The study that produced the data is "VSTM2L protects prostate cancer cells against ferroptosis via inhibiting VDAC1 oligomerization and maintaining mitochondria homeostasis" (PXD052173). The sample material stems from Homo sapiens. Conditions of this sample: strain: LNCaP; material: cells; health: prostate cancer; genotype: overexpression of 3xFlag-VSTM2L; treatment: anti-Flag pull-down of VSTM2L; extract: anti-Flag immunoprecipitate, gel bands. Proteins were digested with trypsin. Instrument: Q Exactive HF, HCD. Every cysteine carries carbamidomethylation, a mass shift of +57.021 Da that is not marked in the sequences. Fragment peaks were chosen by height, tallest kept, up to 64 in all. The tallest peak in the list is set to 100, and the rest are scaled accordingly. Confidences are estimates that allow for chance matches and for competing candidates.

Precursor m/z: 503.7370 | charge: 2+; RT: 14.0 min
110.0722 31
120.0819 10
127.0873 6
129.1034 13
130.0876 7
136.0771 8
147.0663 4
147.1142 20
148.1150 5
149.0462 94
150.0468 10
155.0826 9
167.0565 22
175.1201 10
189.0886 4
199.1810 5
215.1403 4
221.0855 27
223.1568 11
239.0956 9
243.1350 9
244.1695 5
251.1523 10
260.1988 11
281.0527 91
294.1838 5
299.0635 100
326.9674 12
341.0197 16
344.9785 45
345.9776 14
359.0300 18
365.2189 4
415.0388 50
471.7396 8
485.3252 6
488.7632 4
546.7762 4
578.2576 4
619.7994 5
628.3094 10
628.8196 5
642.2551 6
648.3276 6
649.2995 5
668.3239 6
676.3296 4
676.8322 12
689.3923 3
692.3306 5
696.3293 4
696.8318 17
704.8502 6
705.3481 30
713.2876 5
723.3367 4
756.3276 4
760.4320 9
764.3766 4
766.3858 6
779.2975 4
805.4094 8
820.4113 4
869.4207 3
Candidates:
#1 HLEM[Oxidation]DAFK (strong)
PTMs: oxidation on M4
Molecular formula: C44H67N11O14S
Monoisotopic mass: 1005.4590 Da
Matched intensity: 18%
Bonds covered: 5 of 7
Taxon: Homo sapiens
Precursor neutral mass: 1005.459 Da
Order not fixed by the main ion series: E3-D5
Fragment annotation:
110.0722 31 H immonium
120.0819 10 F immonium
127.0873 6 ?
129.1034 13 y1-18
130.0876 7 y1-17
136.0771 8 ?
147.0663 4 ?
147.1142 20 y1
148.1150 5 ?
149.0462 94 ?
150.0468 10 ?
155.0826 9 ?
167.0565 22 ?
175.1201 10 ?
189.0886 4 ?
199.1810 5 ?
215.1403 4 ?
221.0855 27 ?
223.1568 11 a2
239.0956 9 ?
243.1350 9 ?
244.1695 5 ?
251.1523 10 b2
260.1988 11 ?
281.0527 91 ?
294.1838 5 y2
299.0635 100 ?
326.9674 12 ?
341.0197 16 ?
344.9785 45 ?
345.9776 14 ?
359.0300 18 ?
365.2189 4 y3
415.0388 50 ?
471.7396 8 prec-64^2+
485.3252 6 ?
488.7632 4 ?
546.7762 4 ?
578.2576 4 b5-64
619.7994 5 ?
628.3094 10 ?
628.8196 5 ?
642.2551 6 b5
648.3276 6 ?
649.2995 5 b6-64
668.3239 6 ?
676.3296 4 ?
676.8322 12 ?
689.3923 3 ?
692.3306 5 y6-64
696.3293 4 ?
696.8318 17 ?
704.8502 6 ?
705.3481 30 ?
713.2876 5 b6
723.3367 4 ?
756.3276 4 y6
760.4320 9 ?
764.3766 4 ?
766.3858 6 ?
779.2975 4 ?
805.4094 8 y7-64
820.4113 4 ?
869.4207 3 y7